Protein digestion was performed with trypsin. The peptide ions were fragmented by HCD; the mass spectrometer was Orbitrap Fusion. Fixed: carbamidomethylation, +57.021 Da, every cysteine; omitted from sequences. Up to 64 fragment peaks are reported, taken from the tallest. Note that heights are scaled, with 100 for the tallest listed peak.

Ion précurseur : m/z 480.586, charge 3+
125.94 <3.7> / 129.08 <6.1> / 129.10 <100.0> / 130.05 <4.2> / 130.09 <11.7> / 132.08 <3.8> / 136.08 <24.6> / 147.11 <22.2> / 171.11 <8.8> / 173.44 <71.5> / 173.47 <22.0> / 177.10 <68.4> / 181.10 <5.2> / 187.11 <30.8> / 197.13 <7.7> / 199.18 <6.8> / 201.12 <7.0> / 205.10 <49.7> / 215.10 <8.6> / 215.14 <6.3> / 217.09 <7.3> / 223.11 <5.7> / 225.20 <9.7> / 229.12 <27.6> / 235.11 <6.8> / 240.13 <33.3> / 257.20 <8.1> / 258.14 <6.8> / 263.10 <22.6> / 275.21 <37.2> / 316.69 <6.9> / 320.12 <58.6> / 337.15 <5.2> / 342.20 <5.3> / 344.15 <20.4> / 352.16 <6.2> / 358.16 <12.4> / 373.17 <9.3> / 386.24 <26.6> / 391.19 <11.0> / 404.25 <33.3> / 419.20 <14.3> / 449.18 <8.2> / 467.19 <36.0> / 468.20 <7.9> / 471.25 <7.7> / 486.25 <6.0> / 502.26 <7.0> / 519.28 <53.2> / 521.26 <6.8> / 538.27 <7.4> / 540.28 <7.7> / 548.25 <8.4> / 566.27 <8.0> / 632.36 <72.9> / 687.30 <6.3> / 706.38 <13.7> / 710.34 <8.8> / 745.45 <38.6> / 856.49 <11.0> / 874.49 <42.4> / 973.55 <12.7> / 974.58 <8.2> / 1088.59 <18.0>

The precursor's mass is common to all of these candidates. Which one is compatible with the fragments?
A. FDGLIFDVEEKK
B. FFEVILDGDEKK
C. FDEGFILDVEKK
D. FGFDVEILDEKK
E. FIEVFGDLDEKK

It is D, FGFDVEILDEKK. How many b and y ions does each candidate match? 7 for A, 4 for B, 4 for C, 13 for D and 6 for E.

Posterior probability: 0.99
Fragment matches:
m/z 129.10: y1-H2O
m/z 130.09: y1-NH3
m/z 147.11: y1
m/z 177.10: a2
m/z 201.12: internal VE-CO
m/z 205.10: b2
m/z 229.12: internal VE
m/z 235.11: internal FD-CO
m/z 240.13: internal EK-H2O
m/z 257.20: y2-H2O
m/z 258.14: internal EK
m/z 263.10: internal FD
m/z 275.21: y2
m/z 316.69: y5^2+
m/z 320.12: internal GFD
m/z 342.20: internal VEI
m/z 344.15: internal DVE
m/z 352.16: b3
m/z 358.16: internal LDE
m/z 373.17: internal DEK
m/z 386.24: y3-H2O
m/z 404.25: y3
m/z 449.18: b4-H2O
m/z 467.19: b4
m/z 502.26: y4-NH3
m/z 519.28: y4
m/z 548.25: b5-H2O
m/z 632.36: y5
m/z 745.45: y6
m/z 856.49: y7-H2O
m/z 874.49: y7
m/z 973.55: y8
m/z 1088.59: y9